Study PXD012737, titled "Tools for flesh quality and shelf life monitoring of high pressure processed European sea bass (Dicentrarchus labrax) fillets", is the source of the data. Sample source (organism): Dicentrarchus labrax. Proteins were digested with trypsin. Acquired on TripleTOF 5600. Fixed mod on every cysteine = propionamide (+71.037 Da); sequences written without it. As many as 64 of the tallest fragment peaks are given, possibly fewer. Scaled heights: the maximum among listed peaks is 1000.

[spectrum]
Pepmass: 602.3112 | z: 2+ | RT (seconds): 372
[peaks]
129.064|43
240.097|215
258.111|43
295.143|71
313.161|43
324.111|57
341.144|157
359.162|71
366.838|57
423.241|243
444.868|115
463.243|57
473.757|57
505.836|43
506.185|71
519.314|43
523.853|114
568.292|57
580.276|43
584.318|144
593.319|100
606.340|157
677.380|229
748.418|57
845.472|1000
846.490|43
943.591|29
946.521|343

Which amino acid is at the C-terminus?
The residue is lysine (K).

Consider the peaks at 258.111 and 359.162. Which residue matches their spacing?
The gap is 101.051, which matches threonine (T), residue mass 101.048.

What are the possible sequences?
* EQTPAASSTAIK [99%]

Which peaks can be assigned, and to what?
b2-H2O (240.097) | b2 (258.111) | b3-H2O (341.144) | b3 (359.162) | y9 2+ (423.241) | y10 2+ (473.757) | y5 (519.314) | b6-H2O (580.276) | precursor-H2O 2+ (593.319) | y6 (606.340) | y7 (677.380) | y8 (748.418) | y9 (845.472) | y10 (946.521)

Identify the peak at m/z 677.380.
The ion at m/z 677.380 is y7, corresponding to the last 7 residues (ASSTAIK), charge 1+.

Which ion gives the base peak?
The peak at m/z 845.472 is assigned to y9, which represents the last 9 residues (PAASSTAIK), charge 1+.

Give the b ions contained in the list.
b2 and b3.

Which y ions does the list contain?
y5, y6, y7, y8, y9 and y10.